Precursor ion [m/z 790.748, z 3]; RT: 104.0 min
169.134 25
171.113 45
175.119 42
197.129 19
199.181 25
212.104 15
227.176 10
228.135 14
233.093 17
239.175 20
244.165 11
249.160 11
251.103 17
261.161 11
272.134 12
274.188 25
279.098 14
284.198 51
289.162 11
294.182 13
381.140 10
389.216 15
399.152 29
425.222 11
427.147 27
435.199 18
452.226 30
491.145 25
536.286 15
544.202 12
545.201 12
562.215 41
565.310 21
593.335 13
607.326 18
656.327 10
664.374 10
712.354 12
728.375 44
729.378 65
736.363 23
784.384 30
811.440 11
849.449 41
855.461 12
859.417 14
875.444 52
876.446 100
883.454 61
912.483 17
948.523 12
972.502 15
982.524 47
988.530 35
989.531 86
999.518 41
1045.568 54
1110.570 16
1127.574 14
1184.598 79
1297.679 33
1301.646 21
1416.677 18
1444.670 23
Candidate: [+26.0157]-KGSLEDQVVQTNPVLEAFGNAK
Assignment confidence: tentative
Lower-ranked matches: none
Precursor neutral mass: 2369.222 Da
What each peak is: {"y4+": 389.216, "y8++": 425.222, "y5+": 536.286, "y6+": 607.326, "b6+": 656.327, "y7+": 736.363, "b7+": 784.384, "y8+": 849.449, "a8+": 855.461, "b8+": 883.454, "y9+": 948.523, "b9+": 982.524, "y10+": 1045.568, "b10+": 1110.570}

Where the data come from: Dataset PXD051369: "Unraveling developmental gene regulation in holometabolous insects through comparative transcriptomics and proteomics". Source organism: Bombyx mori. Conditions of this sample: material: whole animal; time: pupa, day 3 post-pupation; stage: pupa. Protease used: trypsin. Instrument: Orbitrap Exploris 480; fragmentation: HCD.